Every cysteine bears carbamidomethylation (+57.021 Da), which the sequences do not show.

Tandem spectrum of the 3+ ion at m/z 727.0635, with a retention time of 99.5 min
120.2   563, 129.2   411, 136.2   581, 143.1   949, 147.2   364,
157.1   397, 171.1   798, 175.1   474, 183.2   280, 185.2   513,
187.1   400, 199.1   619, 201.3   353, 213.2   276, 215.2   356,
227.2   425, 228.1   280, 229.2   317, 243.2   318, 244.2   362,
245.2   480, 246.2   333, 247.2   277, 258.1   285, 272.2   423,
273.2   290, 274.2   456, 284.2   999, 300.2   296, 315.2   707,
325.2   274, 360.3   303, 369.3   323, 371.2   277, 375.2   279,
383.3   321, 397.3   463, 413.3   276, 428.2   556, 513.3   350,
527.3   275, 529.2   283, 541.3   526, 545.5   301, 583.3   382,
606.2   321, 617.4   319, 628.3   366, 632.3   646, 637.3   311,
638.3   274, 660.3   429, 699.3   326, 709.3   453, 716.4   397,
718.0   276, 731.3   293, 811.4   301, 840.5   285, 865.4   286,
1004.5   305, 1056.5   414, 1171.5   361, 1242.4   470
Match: GILLGEQLLADGSTLDWHLK (confidence 0.99)
Elemental formula: C99H159N25O30; Calculated monoisotopic mass: 2178.1685 Da; Explained intensity: 21%; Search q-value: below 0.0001; Precursor neutral mass: 2178.169 Da; Order taken from the database: G1-I2, L4-A10, G12-T14, L15-L19
Peaks accounted for: y(1)+ +K 147.2; y(6)+ 811.4; y(9)+ +GST 1056.5; y(9)++ 529.2; y(10)+ +D 1171.5; b(2)+ +GI 171.1; b(3)+ +L 284.2; a(2)+ 143.1; y(3)+ or b(4)+ 397.3; y(4)+ or b(6)+ 583.3

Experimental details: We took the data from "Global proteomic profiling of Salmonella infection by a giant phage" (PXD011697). The sample derives from Salmonella phage SPN3US. Digestion was done with trypsin. Which instrument? Orbitrap Fusion Lumos. Fragment tolerance: 0.5 m/z.